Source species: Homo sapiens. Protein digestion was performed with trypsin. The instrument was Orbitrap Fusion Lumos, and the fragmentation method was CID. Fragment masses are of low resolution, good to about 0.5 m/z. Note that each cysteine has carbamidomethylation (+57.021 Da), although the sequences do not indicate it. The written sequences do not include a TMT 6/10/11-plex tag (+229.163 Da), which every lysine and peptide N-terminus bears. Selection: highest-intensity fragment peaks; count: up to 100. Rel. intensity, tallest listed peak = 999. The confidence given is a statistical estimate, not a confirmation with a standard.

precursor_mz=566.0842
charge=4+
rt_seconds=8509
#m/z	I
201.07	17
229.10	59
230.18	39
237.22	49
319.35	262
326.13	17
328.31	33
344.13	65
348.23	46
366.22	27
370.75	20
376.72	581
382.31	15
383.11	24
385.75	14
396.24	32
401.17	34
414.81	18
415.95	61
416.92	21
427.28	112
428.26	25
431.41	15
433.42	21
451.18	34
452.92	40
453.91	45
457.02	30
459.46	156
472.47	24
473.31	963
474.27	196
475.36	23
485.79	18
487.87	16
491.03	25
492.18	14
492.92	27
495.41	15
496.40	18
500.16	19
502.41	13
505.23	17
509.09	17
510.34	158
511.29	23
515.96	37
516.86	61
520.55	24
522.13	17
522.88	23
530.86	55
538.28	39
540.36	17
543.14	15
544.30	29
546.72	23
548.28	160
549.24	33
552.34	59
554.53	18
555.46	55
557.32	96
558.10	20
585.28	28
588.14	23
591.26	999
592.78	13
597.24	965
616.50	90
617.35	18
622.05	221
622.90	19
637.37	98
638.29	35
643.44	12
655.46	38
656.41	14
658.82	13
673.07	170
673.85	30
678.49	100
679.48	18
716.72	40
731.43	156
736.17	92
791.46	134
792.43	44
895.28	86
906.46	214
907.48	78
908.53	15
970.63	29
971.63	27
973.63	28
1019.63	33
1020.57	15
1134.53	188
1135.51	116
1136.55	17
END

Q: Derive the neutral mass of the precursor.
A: 2260.308 Da, from (m/z − 1.00728) × 4.

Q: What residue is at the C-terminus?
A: Lysine (K)

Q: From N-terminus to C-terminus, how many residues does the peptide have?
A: A total of 13 residues.

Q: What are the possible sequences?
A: {"FDWLDLDPLSKPK": "very strong, 99%"}

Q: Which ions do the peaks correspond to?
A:
- y2^2, 237.22
- y6^3, 376.72
- y4^2, 459.46
- y2, 473.31
- b6^2, 510.34
- b8^2, 616.50
- y7^2, 622.05
- b9^2, 673.07
- y8^2 or b3, 678.49
- y9^2, 736.17
- b4, 791.46
- b11^2, 895.28
- b5, 906.46
- b5 iso1, 907.48
- b6, 1019.63
- b6 iso1, 1020.57
- b7, 1134.53
- b7 iso1, 1135.51